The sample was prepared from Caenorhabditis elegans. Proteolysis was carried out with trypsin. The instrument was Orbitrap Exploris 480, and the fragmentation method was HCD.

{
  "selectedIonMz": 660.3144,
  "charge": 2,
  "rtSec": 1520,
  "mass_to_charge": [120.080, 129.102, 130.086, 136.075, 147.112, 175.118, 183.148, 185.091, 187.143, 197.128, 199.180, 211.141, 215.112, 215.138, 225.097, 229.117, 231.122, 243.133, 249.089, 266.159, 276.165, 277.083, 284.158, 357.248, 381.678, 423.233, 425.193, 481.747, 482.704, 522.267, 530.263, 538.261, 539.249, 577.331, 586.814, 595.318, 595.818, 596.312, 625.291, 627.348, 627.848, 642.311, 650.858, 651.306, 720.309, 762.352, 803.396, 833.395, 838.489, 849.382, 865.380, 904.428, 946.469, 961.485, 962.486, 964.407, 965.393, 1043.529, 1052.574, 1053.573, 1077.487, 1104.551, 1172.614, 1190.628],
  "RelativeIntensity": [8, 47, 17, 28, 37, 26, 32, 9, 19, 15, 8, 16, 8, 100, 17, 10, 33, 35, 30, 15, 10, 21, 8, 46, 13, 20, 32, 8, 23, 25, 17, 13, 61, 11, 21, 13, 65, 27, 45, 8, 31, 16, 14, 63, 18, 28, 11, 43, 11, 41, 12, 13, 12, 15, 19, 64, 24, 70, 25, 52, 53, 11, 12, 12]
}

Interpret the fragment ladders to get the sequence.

The precursor m/z of 660.3144 at charge 2+ translates to a neutral mass of 1318.614 Da.

y ladder as read from the C-terminus, with water plus a proton (19.018) as the base:
y1 175.118: +156.100 = R
y2 276.165: +101.047 = T
y3 423.233: +147.068 = F
y4 538.261: +115.028 = D
y5 625.291: +87.030 = S
y6 762.352: +137.061 = H
y7 849.382: +87.030 = S
y8 964.407: +115.025 = D
y9 1077.487: +113.080 = L/I
Whole peptide (MH+) minus the last y ion: 242.13 = maybe E + L/I, or K + N; order not shown

Putting the steps together: <242.13>LDSHSDFTR. This is not a full sequence. Mass does not tell L from I, so L stands for either.

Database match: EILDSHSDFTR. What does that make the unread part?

242.13 Da is EI, whose residues add up to 242.127.
Calculated mass 1318.615 Da; observed 1318.614 Da.

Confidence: almost certain, 99%
Peak labels:
- 120.080: immonium F
- 175.118: y1
- 215.138: a2
- 243.133: b2
- 276.165: y2
- 381.678: y6++
- 423.233: y3
- 425.193: y7++
- 482.704: y8++
- 538.261: y4
- 539.249: y9++
- 625.291: y5
- 651.306: precursor-H2O++
- 762.352: y6
- 849.382: y7
- 964.407: y8
- 1077.487: y9